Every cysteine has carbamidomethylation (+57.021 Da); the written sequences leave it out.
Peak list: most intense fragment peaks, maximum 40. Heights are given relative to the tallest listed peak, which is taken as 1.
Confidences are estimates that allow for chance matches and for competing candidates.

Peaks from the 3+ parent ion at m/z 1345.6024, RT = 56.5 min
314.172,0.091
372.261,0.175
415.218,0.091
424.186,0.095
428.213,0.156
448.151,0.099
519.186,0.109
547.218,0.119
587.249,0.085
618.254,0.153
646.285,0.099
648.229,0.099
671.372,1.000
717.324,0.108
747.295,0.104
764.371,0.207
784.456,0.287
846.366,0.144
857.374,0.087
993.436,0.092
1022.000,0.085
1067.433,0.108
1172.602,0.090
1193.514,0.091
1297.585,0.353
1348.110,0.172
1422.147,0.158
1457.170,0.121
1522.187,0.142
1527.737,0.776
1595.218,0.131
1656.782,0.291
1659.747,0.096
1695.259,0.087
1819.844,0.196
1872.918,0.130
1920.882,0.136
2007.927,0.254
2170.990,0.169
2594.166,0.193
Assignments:
372.261  y3
671.372  y6
784.456  y7
1172.602  y10
1527.737  y13
764.371  y13 2+
1656.782  y14
1819.844  y15
1920.882  y16
2007.927  y17
2170.990  y18
2594.166  y21
1297.585  y21 2+
1348.110  y22 2+
1457.170  y24 2+
1595.218  y26 2+
1659.747  y27 2+
1695.259  y28 2+
314.172  b3
415.218  b4
646.285  b6
717.324  b7
846.366  b8
993.436  b9
1193.514  b11
424.186  int PYY
428.213  int PSDK
448.151  int DTCA
587.249  int PYYY
Sequence: VVDTCAAEFEAFTPYYYSTYEPEECEVLPSDKPK
Probability: 0.99
Not ruled out: n/a
PTMs: only the fixed ones; Formula: C182H260N38O62S2; Monoisotopic mass: 4033.7802 Da; Error: +1.3 ppm; Source protein: Carbamoyl phosphate synthase large chain (carB, Q55756); Position in protein: 527-560; Measured neutral mass: 4033.785 Da; Order taken from the database: V1-D3, C5-A6, P14-Y16, P22-E24, C25-V27, P29-D31, K32-K34

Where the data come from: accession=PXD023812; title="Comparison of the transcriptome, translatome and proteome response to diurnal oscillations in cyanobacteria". Organism of origin: Synechocystis sp. PCC 6803 substr. GT-I. Experimental condition: strain: PCC 6803 substrain GT-I; material: cells; medium: BG-11; setting: turbidostat photobioreactor, artificial day-night light regime, 7% CO2. The protease here was trypsin. Fragmentation was carried out by HCD, with Q Exactive HF as the instrument.